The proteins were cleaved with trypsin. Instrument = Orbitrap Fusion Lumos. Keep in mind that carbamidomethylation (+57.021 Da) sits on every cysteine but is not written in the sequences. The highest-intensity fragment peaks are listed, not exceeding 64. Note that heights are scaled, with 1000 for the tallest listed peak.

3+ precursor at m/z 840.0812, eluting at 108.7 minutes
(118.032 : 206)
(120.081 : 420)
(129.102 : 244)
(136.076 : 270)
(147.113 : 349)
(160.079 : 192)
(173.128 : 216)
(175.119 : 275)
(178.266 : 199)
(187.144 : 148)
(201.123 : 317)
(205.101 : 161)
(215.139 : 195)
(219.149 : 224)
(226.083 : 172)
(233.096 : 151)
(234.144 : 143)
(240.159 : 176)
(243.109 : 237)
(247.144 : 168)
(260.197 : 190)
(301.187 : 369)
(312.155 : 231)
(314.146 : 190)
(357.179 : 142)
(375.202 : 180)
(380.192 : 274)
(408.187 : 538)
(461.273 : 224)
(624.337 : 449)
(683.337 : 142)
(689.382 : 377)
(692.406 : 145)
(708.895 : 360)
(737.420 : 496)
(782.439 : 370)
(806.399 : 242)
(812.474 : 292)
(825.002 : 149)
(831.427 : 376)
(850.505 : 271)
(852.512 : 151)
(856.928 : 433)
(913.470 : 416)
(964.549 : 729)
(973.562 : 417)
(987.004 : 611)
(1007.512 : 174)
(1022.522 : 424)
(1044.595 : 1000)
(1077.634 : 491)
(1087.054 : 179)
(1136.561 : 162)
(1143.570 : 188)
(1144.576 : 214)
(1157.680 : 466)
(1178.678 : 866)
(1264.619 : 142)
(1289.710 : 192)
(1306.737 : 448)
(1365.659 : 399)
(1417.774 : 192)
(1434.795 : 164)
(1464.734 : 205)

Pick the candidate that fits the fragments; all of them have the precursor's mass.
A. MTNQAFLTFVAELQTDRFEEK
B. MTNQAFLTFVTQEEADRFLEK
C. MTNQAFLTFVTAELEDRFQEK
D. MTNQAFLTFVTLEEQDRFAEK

B = MTNQAFLTFVTQEEADRFLEK. Totals of matched b and y ions: 11 for A, 14 for B, 12 for C and 12 for D.

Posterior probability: 98%
Identified fragments:
y(1) +K	147.113
y(5)	692.406
y(8) +EAD	1007.512
y(9) +E	1136.561
y(10) +Q	1264.619
y(11) +T	1365.659
y(11)++	683.337
y(12) +V	1464.734
y(14)++ +TF	856.928
y(15)++ +L	913.470
y(16)++ +F	987.004
y(17)++ +A	1022.522
y(19)++ +NQ	1143.570
b(2) +MT	233.096
y(1)-H2O	129.102
a(2)	205.101
NQA internal	314.146
LTFV internal	461.273
immonium F	120.081